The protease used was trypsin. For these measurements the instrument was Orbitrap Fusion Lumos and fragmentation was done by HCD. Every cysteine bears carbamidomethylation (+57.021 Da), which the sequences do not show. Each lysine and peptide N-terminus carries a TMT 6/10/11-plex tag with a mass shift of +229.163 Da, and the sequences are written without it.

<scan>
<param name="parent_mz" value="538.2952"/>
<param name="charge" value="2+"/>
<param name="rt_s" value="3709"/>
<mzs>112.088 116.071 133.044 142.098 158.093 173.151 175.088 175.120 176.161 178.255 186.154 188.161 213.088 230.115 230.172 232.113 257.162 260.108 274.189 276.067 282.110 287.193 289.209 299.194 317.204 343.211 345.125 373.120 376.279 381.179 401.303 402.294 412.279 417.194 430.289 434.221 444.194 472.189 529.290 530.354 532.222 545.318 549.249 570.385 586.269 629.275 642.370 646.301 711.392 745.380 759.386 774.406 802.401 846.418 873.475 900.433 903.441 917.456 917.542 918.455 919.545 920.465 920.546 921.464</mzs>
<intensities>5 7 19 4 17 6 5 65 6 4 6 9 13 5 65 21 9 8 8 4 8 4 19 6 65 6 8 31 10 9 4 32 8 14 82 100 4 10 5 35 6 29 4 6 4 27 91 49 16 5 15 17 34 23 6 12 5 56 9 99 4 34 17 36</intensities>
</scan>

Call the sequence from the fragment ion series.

At charge 2+, a precursor m/z of 538.2952 gives a neutral mass of 1074.576 Da.

The y ladder begins at 19.018 (water plus a proton) and is read from the C-terminus:
y1 175.120: +156.102 = R
y2 274.189: +99.069 = V
y3 434.221: +160.032 = C(+57.02)
y4 549.249: +115.028 = D
y5 646.301: +97.052 = P
y6 759.386: +113.085 = L/I
From the end of the y ladder to the whole peptide (MH+): 316.20 = S with the terminal +229.16

b series (read from the N-terminus; start 1.007, a proton):
b1 317.204: +316.197 = S with the terminal +229.16
b2 430.289: +113.085 = L/I
b4 642.370: +212.081 = a gap consistent with D + P
b5 802.401: +160.031 = C(+57.02)
From the last b ion to the whole peptide (MH+ - H2O): 255.17 = a gap consistent with R + V

Match: SIPDCVR, calculated mass 1074.569 Da. Telling L from I takes more than these masses.

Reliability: 99%
Assigned peaks: {"112.088": "immonium R-NH3", "133.044": "immonium C(cam)", "158.093": "y1-NH3+", "175.120": "y1+", "213.088": "int(PD)", "230.172": "whole tag", "232.113": "int(CV-CO)", "257.162": "y2-NH3+", "260.108": "int(CV)", "274.189": "y2+", "276.067": "int(DC)", "289.209": "a1+", "317.204": "b1+", "373.120": "int(PDC)", "402.294": "a2+", "412.279": "b2-H2O+", "417.194": "y3-NH3+", "430.289": "b2+", "434.221": "y3+", "472.189": "int(PDCV)", "529.290": "precursor-H2O++", "532.222": "y4-NH3+", "549.249": "y4+", "629.275": "y5-NH3+", "642.370": "b4+", "646.301": "y5+", "759.386": "y6+", "774.406": "a5+", "802.401": "b5+"}